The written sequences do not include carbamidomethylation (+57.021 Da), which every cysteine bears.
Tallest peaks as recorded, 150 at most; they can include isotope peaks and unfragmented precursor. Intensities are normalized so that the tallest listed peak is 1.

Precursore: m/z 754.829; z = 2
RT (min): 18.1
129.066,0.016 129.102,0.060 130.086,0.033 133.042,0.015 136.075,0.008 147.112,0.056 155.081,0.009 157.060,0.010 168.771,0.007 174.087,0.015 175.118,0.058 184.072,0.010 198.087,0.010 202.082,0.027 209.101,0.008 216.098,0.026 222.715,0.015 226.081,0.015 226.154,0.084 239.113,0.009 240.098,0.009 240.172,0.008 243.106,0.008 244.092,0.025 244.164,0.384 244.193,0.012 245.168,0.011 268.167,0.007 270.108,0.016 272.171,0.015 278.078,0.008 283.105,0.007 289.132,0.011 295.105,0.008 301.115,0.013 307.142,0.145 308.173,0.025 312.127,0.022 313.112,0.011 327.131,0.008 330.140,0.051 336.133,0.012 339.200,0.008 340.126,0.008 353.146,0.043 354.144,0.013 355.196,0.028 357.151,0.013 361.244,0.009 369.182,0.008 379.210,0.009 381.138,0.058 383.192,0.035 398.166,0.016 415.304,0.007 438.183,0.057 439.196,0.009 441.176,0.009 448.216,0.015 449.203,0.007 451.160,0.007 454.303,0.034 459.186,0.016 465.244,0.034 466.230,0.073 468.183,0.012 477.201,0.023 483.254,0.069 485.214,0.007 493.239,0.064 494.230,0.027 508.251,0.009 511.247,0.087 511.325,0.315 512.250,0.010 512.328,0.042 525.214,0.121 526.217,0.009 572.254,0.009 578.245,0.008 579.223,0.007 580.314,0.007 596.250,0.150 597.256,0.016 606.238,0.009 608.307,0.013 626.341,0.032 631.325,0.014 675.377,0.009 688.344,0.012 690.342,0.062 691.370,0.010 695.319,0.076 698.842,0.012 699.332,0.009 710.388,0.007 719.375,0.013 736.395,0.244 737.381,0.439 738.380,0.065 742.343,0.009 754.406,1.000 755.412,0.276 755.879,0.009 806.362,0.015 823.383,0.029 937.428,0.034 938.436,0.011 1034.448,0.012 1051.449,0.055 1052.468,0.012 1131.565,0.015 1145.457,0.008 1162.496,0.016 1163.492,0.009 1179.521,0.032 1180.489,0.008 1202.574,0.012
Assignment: NSQQNNQVASMCK (very high, 99%)
Modified residues: only the fixed ones
Bonds covered: 10 of 12
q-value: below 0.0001
Neutral mass: 1507.643 Da
Order not shown by the fragments: N1-S2, Q4-N5
Matched peaks: 129.102 is y1-18; 130.086 is y1-17; 133.042 is imm C(cam); 147.112 is y1; 174.087 is a2; 184.072 is b2-18; 202.082 is b2; 289.132 is y2-18; 307.142 is y2; 312.127 is b3-18; 313.112 is b3-17; 330.140 is b3; 357.151 is internal QNN; 438.183 is y3; 441.176 is b4-17; 525.214 is y4; 526.217 is y4 isotope; 578.245 is y5-18; 579.223 is y5-17; 596.250 is y5; 597.256 is y5 isotope; 695.319 is y6; 823.383 is y7; 937.428 is y8; 938.436 is y8 isotope; 1162.496 is y10-17; 1163.492 is y10-17 isotope; 1179.521 is y10
Likely interfering peptide: LGHAEQKDEMVPR/2 at m/z 755.37, with 175.118 is y1; 272.171 is y2; 308.173 is b3; 379.210 is b4; 508.251 is b5; 631.325 is y5; 1202.574 is y10

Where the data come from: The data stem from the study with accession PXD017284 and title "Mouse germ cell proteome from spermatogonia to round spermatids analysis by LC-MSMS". Origin (species): Mus musculus. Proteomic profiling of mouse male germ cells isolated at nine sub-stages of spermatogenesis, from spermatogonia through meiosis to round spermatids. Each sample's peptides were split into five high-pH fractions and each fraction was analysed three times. Recorded for this sample: material: male germ cells; fraction: fraction 1. Protein cleavage by trypsin. The peptide ions were fragmented by HCD; the mass spectrometer was Q Exactive HF.